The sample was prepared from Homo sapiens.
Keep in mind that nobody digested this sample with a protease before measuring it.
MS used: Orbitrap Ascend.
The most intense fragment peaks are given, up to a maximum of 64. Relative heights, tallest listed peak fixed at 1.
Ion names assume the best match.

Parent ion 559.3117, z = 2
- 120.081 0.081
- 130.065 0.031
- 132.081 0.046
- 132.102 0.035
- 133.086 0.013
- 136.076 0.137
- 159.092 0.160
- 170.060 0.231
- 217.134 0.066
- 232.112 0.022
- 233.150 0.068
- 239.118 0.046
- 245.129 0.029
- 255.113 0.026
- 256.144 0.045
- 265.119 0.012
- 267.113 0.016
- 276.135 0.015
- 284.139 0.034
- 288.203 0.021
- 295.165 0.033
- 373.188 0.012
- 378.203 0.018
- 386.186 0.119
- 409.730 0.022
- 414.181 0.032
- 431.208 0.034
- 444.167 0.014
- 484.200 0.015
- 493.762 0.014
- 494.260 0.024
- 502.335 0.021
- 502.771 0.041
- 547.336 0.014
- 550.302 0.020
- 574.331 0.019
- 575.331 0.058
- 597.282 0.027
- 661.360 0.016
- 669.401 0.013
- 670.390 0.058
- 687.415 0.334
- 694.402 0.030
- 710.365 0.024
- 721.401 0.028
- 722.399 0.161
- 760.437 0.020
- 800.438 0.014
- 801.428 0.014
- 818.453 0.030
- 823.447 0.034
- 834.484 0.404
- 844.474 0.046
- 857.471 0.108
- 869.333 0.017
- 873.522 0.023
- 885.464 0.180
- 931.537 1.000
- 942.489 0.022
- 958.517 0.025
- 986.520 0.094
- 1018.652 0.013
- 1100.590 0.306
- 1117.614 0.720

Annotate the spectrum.
931.537 = y8, 1117.614 = precursor, 834.484 = y7, 687.415 = y6, 159.092 = imm W, 986.520 = b8, 120.081 = imm F, 217.134 = internal-PF-CO, 670.390 = y6-NH3, 256.144 = a2, 132.102 = y1, 284.139 = b2, 431.208 = b3, 245.129 = internal-PF, 502.335 = y4, 288.203 = y2, 550.302 = precursor-H2O 2+, 276.135 = internal-FQ, 493.762 = b8 2+, 669.401 = y6-H2O, 373.188 = internal-PFQ

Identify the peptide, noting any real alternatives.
{"WPFQGTIRL": "near certain"}

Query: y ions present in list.
y1, y2, y4, y6, y7 and y8.